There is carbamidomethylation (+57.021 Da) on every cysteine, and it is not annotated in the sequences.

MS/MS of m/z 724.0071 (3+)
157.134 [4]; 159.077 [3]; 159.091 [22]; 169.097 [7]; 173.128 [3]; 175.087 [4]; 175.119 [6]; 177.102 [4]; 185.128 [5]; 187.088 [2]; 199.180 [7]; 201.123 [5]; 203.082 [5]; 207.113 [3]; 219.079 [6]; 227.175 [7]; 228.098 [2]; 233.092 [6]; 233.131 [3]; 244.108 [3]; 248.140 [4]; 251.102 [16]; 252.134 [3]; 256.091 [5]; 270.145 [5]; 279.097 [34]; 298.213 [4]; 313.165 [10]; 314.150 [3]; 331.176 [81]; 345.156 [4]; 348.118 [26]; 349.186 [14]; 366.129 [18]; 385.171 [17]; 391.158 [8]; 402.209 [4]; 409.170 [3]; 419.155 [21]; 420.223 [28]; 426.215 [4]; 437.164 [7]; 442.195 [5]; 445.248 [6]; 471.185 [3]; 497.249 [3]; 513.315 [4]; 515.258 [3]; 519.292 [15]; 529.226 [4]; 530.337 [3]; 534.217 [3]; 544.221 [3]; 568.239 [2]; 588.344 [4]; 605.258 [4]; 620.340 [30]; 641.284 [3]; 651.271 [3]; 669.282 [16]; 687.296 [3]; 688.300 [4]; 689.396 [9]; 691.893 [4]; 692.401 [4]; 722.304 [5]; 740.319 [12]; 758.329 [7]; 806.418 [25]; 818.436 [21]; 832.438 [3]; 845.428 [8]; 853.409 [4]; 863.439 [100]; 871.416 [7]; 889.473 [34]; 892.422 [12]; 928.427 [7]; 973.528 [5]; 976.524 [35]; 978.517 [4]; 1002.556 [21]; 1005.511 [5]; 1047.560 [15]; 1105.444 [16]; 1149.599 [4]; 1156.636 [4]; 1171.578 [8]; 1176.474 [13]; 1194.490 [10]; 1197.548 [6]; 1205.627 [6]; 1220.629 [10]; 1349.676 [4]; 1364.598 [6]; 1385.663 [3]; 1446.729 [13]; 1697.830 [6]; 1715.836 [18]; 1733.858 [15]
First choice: YDSAPATDGSGTALGWTVAW(ox)K, 75%; else none of these, 25%
Measured neutral mass: 2168.999 Da
Interpreted peaks: 863.439 (y7), 331.176 (y2-H2O), 976.524 (y8), 279.097 (b2), 620.340 (y5), 420.223 (y3), 348.118 (b3-H2O), 806.418 (y6), 159.091 (imm. W), 419.155 (b4-H2O), 1715.836 (y17-H2O), 366.129 (b3), 385.171 (int PATD), 251.102 (a2), 1105.444 (b12-H2O), 1733.858 (y17), 1047.560 (y9), 519.292 (y4), 349.186 (y2), 1176.474 (b13-H2O), 1194.490 (b13), 845.428 (y7-H2O), 437.164 (b4), 169.097 (int AP), 1205.627 (y11), 1364.598 (b15), 270.145 (int PAT), 201.123 (int TV), 185.128 (int AL), 442.195 (int PATDG), 605.258 (b6), 157.134 (int AL-CO), 529.226 (int PATDGS), 1349.676 (y13), 345.156 (int GWT), 173.128 (int TV-CO), 244.108 (int GW), 252.134 (int PAT-H2O), 409.170 (a4), 159.077 (int SA), 534.217 (b5)

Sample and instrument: This sample is of Pseudomonas aeruginosa BWHPSA046 origin. Conditions of this sample: strain: PAO1; material: total cell lysate; extract: streptavidin enrichment of desthiobiotin-clicked proteins. Cleaved with trypsin. The instrument was Q Exactive Plus. The software merged each recognised isotope cluster into one peak at charge 1.